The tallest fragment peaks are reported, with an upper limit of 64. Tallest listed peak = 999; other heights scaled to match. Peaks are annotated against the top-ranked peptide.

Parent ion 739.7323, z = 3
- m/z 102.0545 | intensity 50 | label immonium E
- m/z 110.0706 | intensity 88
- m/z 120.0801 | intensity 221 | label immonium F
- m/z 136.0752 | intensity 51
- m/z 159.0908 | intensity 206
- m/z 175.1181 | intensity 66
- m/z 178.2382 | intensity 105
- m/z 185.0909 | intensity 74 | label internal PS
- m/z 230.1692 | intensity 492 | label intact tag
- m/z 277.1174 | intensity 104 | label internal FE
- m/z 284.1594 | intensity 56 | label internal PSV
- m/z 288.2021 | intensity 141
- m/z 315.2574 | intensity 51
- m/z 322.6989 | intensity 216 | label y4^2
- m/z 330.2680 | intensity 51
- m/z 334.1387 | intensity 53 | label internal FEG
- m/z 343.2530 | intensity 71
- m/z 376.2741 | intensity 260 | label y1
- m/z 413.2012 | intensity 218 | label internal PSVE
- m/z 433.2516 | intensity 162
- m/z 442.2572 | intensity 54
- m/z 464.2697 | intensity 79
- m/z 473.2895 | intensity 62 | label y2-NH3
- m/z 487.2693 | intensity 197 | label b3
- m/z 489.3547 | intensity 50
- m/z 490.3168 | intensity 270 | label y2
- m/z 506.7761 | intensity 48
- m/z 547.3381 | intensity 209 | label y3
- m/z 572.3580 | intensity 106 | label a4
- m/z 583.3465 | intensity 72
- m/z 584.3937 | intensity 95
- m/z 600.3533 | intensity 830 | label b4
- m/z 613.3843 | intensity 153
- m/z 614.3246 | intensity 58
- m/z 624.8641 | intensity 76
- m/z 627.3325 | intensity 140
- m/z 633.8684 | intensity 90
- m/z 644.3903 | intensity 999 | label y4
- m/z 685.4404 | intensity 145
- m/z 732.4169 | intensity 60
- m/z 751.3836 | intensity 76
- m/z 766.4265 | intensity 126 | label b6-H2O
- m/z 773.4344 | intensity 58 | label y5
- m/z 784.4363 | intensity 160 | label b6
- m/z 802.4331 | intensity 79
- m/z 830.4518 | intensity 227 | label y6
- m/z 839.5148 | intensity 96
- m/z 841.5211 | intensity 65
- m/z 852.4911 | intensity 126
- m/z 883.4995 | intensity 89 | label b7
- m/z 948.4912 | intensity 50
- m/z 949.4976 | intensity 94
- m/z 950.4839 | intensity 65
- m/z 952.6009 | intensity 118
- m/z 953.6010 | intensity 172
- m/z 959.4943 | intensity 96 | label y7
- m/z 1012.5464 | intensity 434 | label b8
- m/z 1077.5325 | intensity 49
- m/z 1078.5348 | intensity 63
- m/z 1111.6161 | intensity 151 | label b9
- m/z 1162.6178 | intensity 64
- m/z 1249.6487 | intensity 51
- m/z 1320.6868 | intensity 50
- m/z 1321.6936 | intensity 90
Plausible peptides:
1. [+229.1629]-GEAIPSVEVFEGEPGNK[+229.1629] - near certain, 99%
Explained intensity: 63% | Backbone bonds with an ion: 13 of 16 | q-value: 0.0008 | Protein: Peroxiredoxin-5 (A0ABI7YRC6) | Protein positions: 5-21 | Species: Felis catus | Specificity: one end was not made by the enzyme

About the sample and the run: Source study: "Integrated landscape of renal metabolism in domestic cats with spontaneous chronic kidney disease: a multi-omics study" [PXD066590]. Organism(s): Felis catus. Recorded for this sample: material: kidney cortex. Enzymatic digestion was performed using trypsin. Acquisition instrument: Orbitrap Fusion Lumos.